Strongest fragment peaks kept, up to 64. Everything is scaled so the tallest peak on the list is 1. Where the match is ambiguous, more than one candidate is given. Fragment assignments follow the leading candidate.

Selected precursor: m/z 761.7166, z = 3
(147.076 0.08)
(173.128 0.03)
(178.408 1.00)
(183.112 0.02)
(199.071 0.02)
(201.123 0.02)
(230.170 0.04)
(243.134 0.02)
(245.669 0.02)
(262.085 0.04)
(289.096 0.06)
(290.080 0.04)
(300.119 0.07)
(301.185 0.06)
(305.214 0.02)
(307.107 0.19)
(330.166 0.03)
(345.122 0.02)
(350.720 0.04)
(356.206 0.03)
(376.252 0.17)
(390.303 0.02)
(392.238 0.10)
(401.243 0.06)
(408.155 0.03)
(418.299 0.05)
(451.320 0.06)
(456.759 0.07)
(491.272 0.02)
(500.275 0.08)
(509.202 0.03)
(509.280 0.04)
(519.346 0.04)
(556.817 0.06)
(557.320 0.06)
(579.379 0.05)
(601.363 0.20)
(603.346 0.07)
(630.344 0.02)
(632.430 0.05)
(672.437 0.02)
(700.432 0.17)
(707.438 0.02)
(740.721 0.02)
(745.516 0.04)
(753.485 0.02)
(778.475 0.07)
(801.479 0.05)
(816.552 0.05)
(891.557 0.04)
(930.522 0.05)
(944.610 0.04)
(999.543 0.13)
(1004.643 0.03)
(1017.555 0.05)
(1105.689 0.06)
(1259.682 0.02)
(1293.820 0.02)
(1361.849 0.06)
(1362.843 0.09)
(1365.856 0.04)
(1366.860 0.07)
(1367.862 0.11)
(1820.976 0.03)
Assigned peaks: 147.076 -> y1+ +Q; 307.107 -> y2+ +C(+57.02); 408.155 -> y3+ +T; 509.202 -> y4+ +T; 376.252 -> b1+ +(+304.21)-A; 601.363 -> b3+ +PQ; 700.432 -> b4+ +V; 801.479 -> b5+ +T; 930.522 -> b6+ +E; 1017.555 -> b7+ +S; 1259.682 -> b9+ +IE; 289.096 -> y2-H2O+; 290.080 -> y2-NH3+; 999.543 -> b7-H2O+; 672.437 -> a4+; 330.166 -> internal VTE; 305.214 -> whole tag
Proposed peptides:
1. (+304.21)-APQVTESIESSELVTTC(+57.02)Q [0.99]
PTMs: a TMTpro tag on the N-terminus and carbamidomethylation on C17; Chemical formula: C89[13C]7H160N22[15N]2O37S; Precursor mass error: +0.3 ppm; Intensity explained: 30%; Cleavages seen: 11 of 17; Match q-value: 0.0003; Source protein: A-kinase anchor protein 12 (AKAP12, Q02952); Location: 1123-1140

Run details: The sample material stems from Homo sapiens. Sample details: strain: HCT116; material: cell lysate; extract: soluble fraction after 48-58 °C heat gradient; multiplexed treatments: water control, O-acetyl-ADP-ribose, ADP-ribose, nicotinamide, NAD, AMP (1 mM each). Proteolytic enzyme: trypsin. MS instrument: Orbitrap Fusion Lumos | fragmentation: HCD.